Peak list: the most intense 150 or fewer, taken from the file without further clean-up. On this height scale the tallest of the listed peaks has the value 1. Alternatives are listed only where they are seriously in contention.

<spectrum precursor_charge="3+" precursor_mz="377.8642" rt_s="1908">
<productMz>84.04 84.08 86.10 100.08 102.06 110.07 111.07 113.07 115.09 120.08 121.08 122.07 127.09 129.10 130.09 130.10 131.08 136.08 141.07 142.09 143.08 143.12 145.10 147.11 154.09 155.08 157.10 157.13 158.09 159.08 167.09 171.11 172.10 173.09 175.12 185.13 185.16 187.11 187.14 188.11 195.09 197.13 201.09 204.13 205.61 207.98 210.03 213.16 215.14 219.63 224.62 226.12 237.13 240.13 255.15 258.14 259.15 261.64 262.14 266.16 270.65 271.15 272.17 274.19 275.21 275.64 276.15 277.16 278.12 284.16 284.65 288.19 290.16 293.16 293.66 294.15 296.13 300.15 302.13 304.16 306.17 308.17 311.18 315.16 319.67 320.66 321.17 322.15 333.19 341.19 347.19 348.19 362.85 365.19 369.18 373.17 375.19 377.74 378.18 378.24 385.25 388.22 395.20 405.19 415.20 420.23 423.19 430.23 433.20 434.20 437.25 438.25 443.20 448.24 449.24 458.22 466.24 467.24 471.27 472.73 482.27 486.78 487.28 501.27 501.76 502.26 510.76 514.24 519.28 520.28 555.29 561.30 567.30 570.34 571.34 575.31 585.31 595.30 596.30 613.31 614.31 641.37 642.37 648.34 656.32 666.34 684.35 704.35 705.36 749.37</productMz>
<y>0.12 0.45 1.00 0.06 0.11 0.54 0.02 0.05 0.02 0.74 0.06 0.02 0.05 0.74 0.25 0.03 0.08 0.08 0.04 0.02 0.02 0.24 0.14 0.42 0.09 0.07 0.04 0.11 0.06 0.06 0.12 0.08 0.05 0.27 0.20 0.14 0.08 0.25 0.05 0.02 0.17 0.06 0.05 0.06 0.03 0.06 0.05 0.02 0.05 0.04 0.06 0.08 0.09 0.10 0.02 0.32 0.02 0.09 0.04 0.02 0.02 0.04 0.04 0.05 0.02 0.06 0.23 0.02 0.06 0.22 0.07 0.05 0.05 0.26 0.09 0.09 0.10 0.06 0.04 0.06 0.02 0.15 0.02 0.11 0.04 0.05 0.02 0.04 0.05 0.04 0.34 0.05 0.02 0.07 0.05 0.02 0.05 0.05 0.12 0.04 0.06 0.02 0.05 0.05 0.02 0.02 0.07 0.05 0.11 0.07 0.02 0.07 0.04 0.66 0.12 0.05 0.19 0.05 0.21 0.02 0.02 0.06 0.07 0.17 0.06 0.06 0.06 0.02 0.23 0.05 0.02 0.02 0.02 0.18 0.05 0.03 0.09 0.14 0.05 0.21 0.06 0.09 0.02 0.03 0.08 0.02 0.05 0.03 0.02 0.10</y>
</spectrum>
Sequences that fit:
#1 AVHGTFATAEK: 0.99
Share of listed intensity explained: 50% | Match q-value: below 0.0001 | Protein match: Alpha-1,4-glucan:maltose-1-phosphate maltosyltransferase (glgE, A0A9R0U800) | Taxon: Amycolatopsis mediterranei | Precursor neutral mass: 1130.571 Da | Order taken from the database: A1-V2
Fragment matches:
  147.11 y1 +K
  276.15 y2 +E
  347.19 y3 +A
  448.24 y4 +T
  224.62 y4^2+
  519.28 y5 +A
  171.11 b2 +AV
  308.17 b3 +H
  365.19 b4 +G
  466.24 b5 +T
  613.31 b6 +F
  684.35 b7 +A
  129.10 y1-H2O
  130.09 y1-NH3
  258.14 y2-H2O
  430.23 y4-H2O
  501.27 y5-H2O
  648.34 y6-H2O
  290.16 b3-H2O
  595.30 b6-H2O
  143.12 a2
  438.25 a5
  585.31 a6
  278.12 int(HGT-H2O)
  294.15 int(VHG)
  296.13 int(HGT)
  302.13 int(TAE)
  373.17 int(ATAE)
  395.20 int(VHGT)
  443.20 int(HGTF)
  84.04 imm. E-H2O
  84.08 imm. K-NH3
  102.06 imm. E
  110.07 imm. H
  120.08 imm. F
  111.07 imm. H iso1
  121.08 imm. F iso1
  130.10 y1-H2O iso1
  259.15 y2-H2O iso1
  277.16 y2 iso1
  348.19 y3 iso1
  449.24 y4 iso1
  467.24 b5 iso1
  520.28 y5 iso1
  596.30 b6-H2O iso1
  614.31 b6 iso1

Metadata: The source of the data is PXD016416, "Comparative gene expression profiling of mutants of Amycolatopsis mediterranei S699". Biological source: Amycolatopsis mediterranei S699. Experimental condition: material: cells. Protein cleavage by trypsin. Spectrometer: Q Exactive.